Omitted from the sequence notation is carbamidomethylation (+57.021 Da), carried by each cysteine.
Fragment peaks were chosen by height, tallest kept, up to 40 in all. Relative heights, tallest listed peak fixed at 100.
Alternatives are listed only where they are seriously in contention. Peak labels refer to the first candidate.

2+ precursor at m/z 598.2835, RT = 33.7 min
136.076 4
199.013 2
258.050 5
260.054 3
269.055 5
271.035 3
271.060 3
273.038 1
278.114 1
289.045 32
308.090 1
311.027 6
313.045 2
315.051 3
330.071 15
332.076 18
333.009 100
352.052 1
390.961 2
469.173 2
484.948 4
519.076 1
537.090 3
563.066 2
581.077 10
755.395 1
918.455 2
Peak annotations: 755.395 y7; 918.455 y8; 278.114 b2; 136.076 imm. Y
Proposed peptide: YNYLSLDSAK + a sodium ion in place of a proton (+21.982 Da) (site open) (tentative, 40%)
Precursor neutral mass: 1194.552 Da

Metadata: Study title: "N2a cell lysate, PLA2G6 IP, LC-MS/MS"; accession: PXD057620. This sample is of Mus musculus origin. The study asks how the Parkinson's disease gene PLA2G6 maintains ER-mitochondria contacts. To find its binding partners, PLA2G6 was immunoprecipitated from mouse N2a neuroblastoma cell lysates, with an IgG pull-down as negative control, and the bound proteins were identified by LC-MS/MS. Sample conditions: strain: N2a; material: cell lysate; treatment: PLA2G6 antibody pull-down; medium: DMEM with 10% fetal bovine serum; extract: co-immunoprecipitation, in-gel trypsin digest. Digestion was done with trypsin. Instrument and fragmentation method: Q Exactive, HCD.